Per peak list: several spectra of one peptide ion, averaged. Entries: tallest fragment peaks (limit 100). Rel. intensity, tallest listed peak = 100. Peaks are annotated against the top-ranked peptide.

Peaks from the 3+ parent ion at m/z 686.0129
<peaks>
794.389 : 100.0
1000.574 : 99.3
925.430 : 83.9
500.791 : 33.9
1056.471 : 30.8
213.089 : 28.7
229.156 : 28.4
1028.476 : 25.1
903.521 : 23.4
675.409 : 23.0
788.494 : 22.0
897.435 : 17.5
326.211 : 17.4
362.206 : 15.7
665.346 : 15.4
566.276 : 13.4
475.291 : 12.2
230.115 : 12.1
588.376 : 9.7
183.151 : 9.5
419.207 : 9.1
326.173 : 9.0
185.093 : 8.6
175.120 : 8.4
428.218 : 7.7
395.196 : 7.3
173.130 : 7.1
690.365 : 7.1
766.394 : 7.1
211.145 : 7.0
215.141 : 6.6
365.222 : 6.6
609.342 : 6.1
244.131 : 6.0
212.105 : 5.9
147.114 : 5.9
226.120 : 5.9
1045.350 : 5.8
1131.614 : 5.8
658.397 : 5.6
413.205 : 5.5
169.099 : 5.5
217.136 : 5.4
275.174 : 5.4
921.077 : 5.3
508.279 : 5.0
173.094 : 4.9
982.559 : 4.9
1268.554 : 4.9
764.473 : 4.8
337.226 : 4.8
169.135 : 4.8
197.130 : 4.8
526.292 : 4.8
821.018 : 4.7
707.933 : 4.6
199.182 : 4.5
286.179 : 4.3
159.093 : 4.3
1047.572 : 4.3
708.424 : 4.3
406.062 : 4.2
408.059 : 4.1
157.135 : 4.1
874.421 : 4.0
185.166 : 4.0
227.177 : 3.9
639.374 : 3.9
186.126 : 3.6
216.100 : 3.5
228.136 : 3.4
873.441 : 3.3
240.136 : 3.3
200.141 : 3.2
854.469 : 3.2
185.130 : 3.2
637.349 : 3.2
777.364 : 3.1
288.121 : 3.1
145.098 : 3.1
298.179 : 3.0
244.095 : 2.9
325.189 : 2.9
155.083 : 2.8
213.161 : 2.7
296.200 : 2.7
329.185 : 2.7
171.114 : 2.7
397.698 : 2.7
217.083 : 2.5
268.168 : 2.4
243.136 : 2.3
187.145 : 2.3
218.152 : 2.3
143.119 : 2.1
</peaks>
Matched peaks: 147.11 -> y1 | 218.15 -> y2 | 275.17 -> y3 | 362.21 -> y4 | 475.29 -> y5 | 588.38 -> y6 | 675.41 -> y7 | 788.49 -> y8 | 903.52 -> y9 | 1000.57 -> y10 | 500.79 -> y10^2+ | 1131.61 -> y11 | 419.21 -> b3 | 566.28 -> b4 | 665.35 -> b5 | 794.39 -> b6 | 397.70 -> b6^2+ | 925.43 -> b7 | 1056.47 -> b8 | 1268.55 -> b10 | 200.14 -> y2-H2O | 173.09 -> y4-NH3^2+ | 286.18 -> y6-NH3^2+ | 982.56 -> y10-H2O | 777.36 -> b6-NH3 | 637.35 -> a5 | 766.39 -> a6 | 897.44 -> a7 | 1028.48 -> a8 | 185.09 -> int(PD-CO) | 199.18 -> int(LL-CO) | 213.09 -> int(PD) | 216.10 -> int(SGA) | 227.18 -> int(LL) | 326.17 -> int(PDL) | 329.19 -> int(LSGA) | 413.21 -> int(PDLS) | 526.29 -> int(PDLSL) | 639.37 -> int(PDLSLL)
Top hit: RFDFVEMMPDLSLLSGAK (confidence 99%)
Modifications: none; Molecular formula: C92H146N22O27S2; Backbone bonds with an ion: 15 of 17; Residues whose order the peaks leave open: R1-D3

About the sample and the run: This one is from Escherichia coli. Precursors were fragmented using HCD.